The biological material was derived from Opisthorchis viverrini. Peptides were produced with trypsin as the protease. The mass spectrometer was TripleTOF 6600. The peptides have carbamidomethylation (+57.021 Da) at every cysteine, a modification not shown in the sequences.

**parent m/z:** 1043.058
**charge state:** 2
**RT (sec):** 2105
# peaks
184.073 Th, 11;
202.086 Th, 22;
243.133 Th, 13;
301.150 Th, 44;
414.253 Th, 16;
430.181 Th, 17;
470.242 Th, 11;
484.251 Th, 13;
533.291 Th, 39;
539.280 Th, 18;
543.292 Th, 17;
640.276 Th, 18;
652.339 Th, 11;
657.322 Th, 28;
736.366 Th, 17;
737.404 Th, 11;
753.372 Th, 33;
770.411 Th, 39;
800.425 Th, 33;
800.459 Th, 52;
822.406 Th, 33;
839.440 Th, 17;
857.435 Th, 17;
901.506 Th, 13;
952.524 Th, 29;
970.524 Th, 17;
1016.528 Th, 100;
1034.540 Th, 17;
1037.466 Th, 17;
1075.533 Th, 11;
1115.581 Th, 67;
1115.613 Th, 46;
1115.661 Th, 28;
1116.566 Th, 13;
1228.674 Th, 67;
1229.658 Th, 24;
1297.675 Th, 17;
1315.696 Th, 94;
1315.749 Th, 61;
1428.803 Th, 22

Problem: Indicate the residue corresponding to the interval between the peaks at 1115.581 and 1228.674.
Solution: Gap of 113.093 observed, consistent with residue mass 113.084 for leucine or isoleucine (L/I).

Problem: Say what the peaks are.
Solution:
mz,ion
533.29,y5+
800.46,y8+ +PGI
901.51,y9+ +T
1016.53,y10+ +D
1115.58,y11+ +V
1228.67,y12+ +I
1315.70,y13+ +S
1428.80,y14+ +L
202.09,b2+ +NS
301.15,b3+ +V
543.29,b5+ +LE
657.32,b6+ +N
770.41,b7+ +L
857.44,b8+ +S
970.52,b9+ +I
1297.68,y13-H2O+
184.07,b2-H2O+
640.28,b6-NH3+
753.37,b7-NH3+
839.44,b8-H2O+
952.52,b9-H2O+
1034.54,p-NH3++
243.13,int. LE
1116.57,y11+ isotope
1229.66,y12+ isotope

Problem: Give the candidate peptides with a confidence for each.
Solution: NSVLENLSIVDTPGILSGEK 99%

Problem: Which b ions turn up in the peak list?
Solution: b2, b3, b5, b6, b7, b8 and b9.